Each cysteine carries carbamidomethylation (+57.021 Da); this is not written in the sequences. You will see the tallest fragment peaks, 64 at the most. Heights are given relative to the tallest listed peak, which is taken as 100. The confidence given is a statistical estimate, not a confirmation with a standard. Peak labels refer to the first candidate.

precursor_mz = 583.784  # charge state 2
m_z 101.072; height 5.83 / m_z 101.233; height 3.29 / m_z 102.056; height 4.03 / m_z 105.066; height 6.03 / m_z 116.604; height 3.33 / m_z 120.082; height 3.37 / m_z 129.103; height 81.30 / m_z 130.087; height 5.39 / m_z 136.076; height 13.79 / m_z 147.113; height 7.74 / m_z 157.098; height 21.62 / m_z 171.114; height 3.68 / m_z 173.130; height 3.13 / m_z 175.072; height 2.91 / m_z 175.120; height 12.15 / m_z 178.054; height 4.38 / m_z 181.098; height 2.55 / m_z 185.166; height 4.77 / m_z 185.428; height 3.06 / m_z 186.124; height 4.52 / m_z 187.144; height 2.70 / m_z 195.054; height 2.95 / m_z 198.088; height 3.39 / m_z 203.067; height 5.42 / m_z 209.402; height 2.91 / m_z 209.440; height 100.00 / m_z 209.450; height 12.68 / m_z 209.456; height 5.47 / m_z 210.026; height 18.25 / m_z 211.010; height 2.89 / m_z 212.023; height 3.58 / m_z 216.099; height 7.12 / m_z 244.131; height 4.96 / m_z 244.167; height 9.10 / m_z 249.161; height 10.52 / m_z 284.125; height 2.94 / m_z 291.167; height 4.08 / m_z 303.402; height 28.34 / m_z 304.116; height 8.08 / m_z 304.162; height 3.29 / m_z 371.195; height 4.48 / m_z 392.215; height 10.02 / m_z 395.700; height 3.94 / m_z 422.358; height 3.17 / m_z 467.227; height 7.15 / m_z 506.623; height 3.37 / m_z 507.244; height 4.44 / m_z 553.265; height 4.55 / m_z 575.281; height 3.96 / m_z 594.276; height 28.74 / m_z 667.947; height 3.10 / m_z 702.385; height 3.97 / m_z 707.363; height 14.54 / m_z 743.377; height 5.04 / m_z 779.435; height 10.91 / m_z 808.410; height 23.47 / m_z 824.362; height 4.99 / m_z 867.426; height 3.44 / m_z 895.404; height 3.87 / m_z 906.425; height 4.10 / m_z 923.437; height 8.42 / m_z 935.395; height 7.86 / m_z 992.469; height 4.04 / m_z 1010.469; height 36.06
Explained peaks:
* 147.11 = y1 +K
* 291.17 = y3 +SG
* 392.22 = y4 +T
* 507.24 = y5 +D
* 594.28 = y6 +S
* 707.36 = y7 +I
* 808.41 = y8 +T
* 923.44 = y9 +D
* 1010.47 = y10 +S
* 157.10 = b2 +GV
* 244.13 = b3 +S
* 130.09 = y1-NH3
* 186.12 = y2-H2O
* 395.70 = y8-H2O++
* 129.10 = a2
* 175.07 = internal-SD-CO
* 203.07 = internal-SD
* 304.12 = internal-SDT
What it could be:
1. GVSDTISDTSGK (prob. 99%)
Elemental formula: C46H79N13O22
Calculated monoisotopic mass: 1165.5463 Da
Bond coverage: 9 of 11
Observed mass: 1165.553 Da
Stretches of unproven order: G1-V2, S10-G11

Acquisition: Source species: Drosophila melanogaster. Cleaved with trypsin. Fragmentation type: HCD.